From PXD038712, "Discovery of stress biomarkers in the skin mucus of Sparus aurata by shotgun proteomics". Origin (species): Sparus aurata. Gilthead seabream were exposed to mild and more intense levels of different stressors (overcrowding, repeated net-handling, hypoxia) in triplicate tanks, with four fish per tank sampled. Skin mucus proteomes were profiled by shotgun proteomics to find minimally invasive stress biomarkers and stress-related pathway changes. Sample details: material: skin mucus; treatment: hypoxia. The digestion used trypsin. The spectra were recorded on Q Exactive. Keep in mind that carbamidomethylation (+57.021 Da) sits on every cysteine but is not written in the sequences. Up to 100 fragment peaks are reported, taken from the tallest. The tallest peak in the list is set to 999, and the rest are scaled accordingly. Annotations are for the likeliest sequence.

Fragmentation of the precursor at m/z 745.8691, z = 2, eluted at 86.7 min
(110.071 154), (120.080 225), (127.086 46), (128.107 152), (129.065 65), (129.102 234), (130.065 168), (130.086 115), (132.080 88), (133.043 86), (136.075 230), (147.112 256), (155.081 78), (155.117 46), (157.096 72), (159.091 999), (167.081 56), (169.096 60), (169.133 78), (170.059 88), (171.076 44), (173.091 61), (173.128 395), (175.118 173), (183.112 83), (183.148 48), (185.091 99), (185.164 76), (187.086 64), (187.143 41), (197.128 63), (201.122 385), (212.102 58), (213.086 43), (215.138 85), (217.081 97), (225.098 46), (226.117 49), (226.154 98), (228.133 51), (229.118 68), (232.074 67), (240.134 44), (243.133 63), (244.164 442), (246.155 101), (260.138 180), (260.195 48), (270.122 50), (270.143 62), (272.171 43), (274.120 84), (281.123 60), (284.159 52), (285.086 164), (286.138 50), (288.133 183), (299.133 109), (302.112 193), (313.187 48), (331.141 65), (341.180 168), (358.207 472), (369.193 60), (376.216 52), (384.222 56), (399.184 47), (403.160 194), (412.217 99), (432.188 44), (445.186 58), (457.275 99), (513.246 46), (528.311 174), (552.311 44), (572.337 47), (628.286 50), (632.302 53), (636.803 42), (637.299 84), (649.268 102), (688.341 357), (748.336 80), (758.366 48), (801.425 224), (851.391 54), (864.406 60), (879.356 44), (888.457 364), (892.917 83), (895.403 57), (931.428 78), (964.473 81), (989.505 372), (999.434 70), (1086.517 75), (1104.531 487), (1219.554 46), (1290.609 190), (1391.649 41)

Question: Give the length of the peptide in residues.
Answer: 13 amino acid residues.

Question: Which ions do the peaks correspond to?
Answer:
159.091: Imm-W
1104.531: y10
358.207: y3
244.164: y2
173.128: a2
201.122: b2
989.505: y9
888.457: y8
688.341: y6
147.112: y1
129.102: y1-H2O
801.425: y7
403.160: internal TWD
302.112: internal WD
1290.609: y11
288.133: internal TW
260.138: internal TW-CO
528.311: y5
341.180: y3-NH3
130.086: y1-NH3
457.275: y4
226.154: y2-H2O
217.081: internal DT
133.043: Imm-C(cam)
274.120: internal LC
637.299: y11-NH3(2+)
183.112: b2-H2O
1086.517: y10-H2O
232.074: internal CA
331.141: internal CAV
369.193: b3-H2O
212.102: internal NP
445.186: internal CAVN
270.122: internal TW-H2O
432.188: internal SLCA
636.803: y11-H2O(2+)
1391.649: y12

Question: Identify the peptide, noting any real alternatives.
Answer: VTWDTSLCAVNPK (99%)

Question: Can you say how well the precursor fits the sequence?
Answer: Calc. m/z 745.8690, error +0.1 ppm.

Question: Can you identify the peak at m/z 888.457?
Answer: m/z 888.457 corresponds to y8, i.e. the last 8 residues (SLCAVNPK), charge 1+.

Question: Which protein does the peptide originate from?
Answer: Coronin (CORO1B, A0A671WEQ8), residues 65 to 77.

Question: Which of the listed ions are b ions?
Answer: b2.